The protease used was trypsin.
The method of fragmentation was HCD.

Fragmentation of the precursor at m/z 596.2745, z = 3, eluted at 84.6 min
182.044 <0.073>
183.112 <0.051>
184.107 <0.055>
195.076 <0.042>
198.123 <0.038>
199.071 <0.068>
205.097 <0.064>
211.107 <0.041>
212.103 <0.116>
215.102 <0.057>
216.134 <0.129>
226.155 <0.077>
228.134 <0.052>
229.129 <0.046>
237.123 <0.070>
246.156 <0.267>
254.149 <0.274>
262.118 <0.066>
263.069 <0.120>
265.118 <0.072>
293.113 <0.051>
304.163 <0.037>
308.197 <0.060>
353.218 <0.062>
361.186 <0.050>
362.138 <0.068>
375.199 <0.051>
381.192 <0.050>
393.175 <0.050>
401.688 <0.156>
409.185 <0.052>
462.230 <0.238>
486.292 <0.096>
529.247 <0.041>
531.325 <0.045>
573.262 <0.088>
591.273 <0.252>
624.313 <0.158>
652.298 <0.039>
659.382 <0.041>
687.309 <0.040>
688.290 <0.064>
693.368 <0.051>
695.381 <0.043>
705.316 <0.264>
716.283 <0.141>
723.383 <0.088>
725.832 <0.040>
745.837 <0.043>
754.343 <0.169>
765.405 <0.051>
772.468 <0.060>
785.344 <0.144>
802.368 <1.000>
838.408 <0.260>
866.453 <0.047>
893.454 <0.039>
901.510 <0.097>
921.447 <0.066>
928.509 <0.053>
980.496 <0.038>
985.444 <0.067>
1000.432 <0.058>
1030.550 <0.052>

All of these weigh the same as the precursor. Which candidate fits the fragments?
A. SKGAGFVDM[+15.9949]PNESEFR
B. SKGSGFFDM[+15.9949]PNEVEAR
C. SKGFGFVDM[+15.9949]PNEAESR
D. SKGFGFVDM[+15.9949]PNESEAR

D, which is SKGFGFVDM[+15.9949]PNESEAR.

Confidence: very strong
Ions assigned:
ion	m/z
internal PN-CO	184.107
b2-H2O	198.123
internal GF	205.097
internal PN	212.103
internal VD	215.102
b2	216.134
y2-NH3	229.129
y2	246.156
internal GFG	262.118
internal DM[+15.9949]	263.069
internal GFV	304.163
internal VDM[+15.9949]	362.138
y3	375.199
y7-NH3²⁺	393.175
y7²⁺	401.688
internal GFGF	409.185
y4	462.230
y5-H2O	573.262
y5	591.273
b6	624.313
y6-H2O	687.309
y6-NH3	688.290
y6	705.316
b7	723.383
y7-NH3	785.344
y7	802.368
b8	838.408
b9-CH4SO	921.447
b9	985.444
y9-CH4SO	1000.432